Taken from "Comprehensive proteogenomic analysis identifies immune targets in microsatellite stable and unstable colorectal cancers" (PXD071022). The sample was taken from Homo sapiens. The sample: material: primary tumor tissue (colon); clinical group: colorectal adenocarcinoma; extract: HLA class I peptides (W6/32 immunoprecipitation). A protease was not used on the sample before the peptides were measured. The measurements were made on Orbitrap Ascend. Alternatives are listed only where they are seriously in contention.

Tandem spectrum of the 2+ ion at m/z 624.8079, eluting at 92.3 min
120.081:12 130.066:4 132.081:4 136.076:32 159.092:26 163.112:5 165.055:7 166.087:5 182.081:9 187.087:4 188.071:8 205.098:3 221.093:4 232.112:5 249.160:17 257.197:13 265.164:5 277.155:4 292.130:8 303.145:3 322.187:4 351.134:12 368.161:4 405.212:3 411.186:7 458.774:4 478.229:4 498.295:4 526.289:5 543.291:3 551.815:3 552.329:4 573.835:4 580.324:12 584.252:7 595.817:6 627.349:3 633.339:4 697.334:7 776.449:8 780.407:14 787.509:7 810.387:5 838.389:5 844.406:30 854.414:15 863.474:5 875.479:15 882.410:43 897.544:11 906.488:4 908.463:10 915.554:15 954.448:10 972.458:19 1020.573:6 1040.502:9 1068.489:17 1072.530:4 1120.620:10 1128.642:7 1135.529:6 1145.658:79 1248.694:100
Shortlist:
1. IYQFIM[Oxidation]DRF (0.99)
PTMs: oxidation on M6; Formula: C59H85N13O15S; Precursor error: +0.3 ppm; Explained intensity: 26%; Backbone bonds with an ion: 7 of 8; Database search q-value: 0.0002; Observed mass: 1247.601 Da
Peak identities:
136.076	Y immonium
844.406	y6
972.458	y7
249.160	a2
780.407	y6-CH4SO
120.081	F immonium
908.463	y7-CH4SO
954.448	y7-H2O
697.334	y5
584.252	y4
1135.529	y8
166.087	y1
322.187	y2
277.155	b2
633.339	y5-CH4SO
478.229	y7-NH3(2+)
405.212	b3